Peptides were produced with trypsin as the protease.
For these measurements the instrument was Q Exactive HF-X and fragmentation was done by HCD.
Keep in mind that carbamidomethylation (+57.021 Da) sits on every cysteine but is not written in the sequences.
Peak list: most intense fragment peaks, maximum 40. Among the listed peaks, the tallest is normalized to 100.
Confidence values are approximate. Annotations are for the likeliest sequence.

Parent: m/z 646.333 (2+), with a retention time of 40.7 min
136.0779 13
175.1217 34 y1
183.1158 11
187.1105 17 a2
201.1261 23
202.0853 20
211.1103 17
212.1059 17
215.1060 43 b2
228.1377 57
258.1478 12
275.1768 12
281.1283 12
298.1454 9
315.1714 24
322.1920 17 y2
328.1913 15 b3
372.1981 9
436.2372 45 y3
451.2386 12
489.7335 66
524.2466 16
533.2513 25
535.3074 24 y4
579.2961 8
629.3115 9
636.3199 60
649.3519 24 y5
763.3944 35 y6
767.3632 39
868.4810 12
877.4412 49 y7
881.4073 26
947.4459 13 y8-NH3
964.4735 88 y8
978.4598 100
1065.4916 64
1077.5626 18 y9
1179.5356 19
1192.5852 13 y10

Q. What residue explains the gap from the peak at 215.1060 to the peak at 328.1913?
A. Measured gap 113.0853 versus residue mass 113.0841: a match to leucine or isoleucine (L/I).

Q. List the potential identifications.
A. VDLSNNNVNFR (99%)
Probably co-isolated: INSPNMGQFER [z=2] - 228.1377 = b2, 315.1714 = b3, 451.2386 = y3, 579.2961 = y4, 636.3199 = y5, 767.3632 = y6, 881.4073 = y7, 978.4598 = y8, 1065.4916 = y9, 1179.5356 = y10